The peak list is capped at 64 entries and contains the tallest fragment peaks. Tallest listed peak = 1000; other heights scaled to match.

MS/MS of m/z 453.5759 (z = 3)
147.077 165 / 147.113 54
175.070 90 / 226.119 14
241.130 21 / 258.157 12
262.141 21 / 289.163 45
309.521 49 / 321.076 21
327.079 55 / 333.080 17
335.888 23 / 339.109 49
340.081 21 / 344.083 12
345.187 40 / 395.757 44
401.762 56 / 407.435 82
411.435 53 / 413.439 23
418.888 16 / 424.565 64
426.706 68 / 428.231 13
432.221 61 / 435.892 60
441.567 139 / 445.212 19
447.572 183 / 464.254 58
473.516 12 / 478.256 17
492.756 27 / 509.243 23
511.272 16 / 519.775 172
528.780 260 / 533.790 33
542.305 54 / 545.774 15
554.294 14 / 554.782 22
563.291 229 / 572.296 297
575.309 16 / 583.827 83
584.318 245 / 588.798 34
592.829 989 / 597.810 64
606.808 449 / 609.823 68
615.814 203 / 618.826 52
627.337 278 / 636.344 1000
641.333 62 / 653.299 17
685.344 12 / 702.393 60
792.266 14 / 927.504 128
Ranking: {"SSTRPQGNRLDK": "secure"}
Mods: none | Calculated monoisotopic mass: 1357.7062 Da | Share of listed intensity explained: 62% | Protein match: (thale cress) hypothetical protein (At3g52220, A0A384L4L6) | Protein's organism: Arabidopsis thaliana
Peak assignments:
a2: 147.077
y1: 147.113
b2: 175.070
int. PQ: 226.119
int. TR: 258.157
y2: 262.141
int. STR: 345.187
y11^3+: 424.565
b4: 432.221
p-18^3+: 447.572
y8^2+: 464.254
b9^2+: 492.756
y9-17^2+: 533.790
y9^2+: 542.305
y10-18^2+: 583.827
y10-17^2+: 584.318
y10^2+: 592.829
b11^2+: 606.808
y11-18^2+: 627.337
y11^2+: 636.344
y6: 702.393
y8: 927.504

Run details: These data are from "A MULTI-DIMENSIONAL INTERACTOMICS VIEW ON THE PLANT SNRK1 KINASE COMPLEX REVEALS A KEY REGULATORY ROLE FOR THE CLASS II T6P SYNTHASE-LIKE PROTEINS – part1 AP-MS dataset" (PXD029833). Species of origin: Arabidopsis thaliana. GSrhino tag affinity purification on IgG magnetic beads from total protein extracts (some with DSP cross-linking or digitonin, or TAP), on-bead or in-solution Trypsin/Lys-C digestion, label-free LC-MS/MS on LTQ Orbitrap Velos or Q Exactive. The enzyme used for digestion was trypsin.